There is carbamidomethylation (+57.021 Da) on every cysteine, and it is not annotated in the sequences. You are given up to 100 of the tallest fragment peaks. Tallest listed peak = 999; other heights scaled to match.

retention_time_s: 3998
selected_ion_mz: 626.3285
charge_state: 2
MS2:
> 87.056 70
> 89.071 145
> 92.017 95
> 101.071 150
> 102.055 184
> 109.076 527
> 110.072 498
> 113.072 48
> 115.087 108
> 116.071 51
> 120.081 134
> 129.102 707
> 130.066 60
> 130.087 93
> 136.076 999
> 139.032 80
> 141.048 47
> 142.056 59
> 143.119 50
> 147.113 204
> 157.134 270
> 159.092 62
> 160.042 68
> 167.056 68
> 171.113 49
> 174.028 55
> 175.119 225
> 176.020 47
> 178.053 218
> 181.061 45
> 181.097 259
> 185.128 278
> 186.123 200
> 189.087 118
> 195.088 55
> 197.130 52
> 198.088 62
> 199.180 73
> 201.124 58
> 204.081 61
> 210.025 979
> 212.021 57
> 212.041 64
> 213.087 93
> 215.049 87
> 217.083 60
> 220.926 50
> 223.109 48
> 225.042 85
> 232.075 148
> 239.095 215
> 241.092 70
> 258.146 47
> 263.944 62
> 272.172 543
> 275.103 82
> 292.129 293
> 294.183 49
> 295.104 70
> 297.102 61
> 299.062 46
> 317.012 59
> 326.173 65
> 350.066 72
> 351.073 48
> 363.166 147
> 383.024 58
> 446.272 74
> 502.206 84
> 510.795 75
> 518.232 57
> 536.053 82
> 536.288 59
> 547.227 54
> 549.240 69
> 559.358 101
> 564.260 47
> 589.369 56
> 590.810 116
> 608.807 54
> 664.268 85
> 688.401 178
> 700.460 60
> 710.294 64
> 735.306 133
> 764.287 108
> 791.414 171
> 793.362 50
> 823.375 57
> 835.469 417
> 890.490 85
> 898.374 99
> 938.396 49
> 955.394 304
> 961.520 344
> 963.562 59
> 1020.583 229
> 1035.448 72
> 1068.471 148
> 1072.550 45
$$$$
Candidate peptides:
#1 ACGKFEISAIR: strong, 90%
Elemental formula: C54H90N16O16S
Intensity explained: 15%
Precursor neutral mass: 1250.642 Da
Residues whose order the peaks leave open: S8-I10
Peaks accounted for: y1 +R 175.119, y4 +SAI 446.272, y5 +I 559.358, y6 +E 688.401, y7 +F 835.469, y8 +K 963.562, y9 +G 1020.583, y9(2+) 510.795, y10(2+) +C 590.810, b2 +AC 232.075, b5 +GKF 564.260, a2 204.081, immonium E 102.055, immonium F 120.081

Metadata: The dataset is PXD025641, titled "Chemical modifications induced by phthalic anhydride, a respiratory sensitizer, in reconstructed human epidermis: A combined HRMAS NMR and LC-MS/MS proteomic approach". Source organism: Homo sapiens. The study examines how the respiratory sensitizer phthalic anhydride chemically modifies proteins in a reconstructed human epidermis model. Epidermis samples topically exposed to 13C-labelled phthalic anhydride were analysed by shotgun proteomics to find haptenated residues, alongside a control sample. Conditions of this sample: material: reconstructed human epidermis. Digestion enzyme: trypsin. Instrument = Q Exactive HF.